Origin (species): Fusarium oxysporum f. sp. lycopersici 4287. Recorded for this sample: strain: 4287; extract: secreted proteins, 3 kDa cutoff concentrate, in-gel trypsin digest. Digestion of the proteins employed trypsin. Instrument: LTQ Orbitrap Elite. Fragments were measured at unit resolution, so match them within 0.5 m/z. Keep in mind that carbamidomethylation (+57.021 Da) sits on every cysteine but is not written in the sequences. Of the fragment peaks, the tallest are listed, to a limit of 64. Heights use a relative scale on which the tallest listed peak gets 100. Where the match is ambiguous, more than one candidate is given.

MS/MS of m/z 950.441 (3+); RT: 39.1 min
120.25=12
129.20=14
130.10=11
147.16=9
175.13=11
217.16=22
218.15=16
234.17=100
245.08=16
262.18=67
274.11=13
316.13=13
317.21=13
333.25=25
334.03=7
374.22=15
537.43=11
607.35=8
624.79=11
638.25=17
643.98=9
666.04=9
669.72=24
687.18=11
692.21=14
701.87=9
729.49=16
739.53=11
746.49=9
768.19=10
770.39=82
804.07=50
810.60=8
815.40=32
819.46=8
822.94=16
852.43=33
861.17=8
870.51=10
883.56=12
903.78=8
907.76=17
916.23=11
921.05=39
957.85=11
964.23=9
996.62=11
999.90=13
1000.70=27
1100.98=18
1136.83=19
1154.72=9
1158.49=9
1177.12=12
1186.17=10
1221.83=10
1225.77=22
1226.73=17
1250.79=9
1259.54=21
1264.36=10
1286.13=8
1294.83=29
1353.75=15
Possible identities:
1. NFAGGSDSDGQGHGTHVAGTIGSTTYGVAK | near certain
Modifications: none
Chemical formula: C119H181N37O45
Monoisotopic mass: 2848.3012 Da
Explained intensity: 47%
Backbone bonds with an ion: 16 of 29
Source protein: Cuticle-degrading protease (FOXG_12263, A0A0J9VNU2)
Residues: 168-197
Protein's organism: Fusarium oxysporum
Neutral mass: 2848.301 Da
Fragment annotation: y(1) (147.16); y(4) (374.22); y(5) (537.43); y(6) (638.25); y(7) (739.53); y(9) (883.56); y(10) (996.62); y(12) (1154.72); y(13) (1225.77); y(17)++ (810.60); y(19)++ (907.76); y(21)++ (999.90); y(23)++ (1100.98); y(24)++ (1158.49); y(28)++ (1294.83); b(2) (262.18); b(3) (333.25); y(1)-H2O (129.20); b(2)-NH3 (245.08); b(3)-NH3 (316.13); b(17)-H2O++ (804.07); a(2) (234.17); y(27)++ or a(14) (1259.54); imm. F (120.25); y(13) M+1 (1226.73)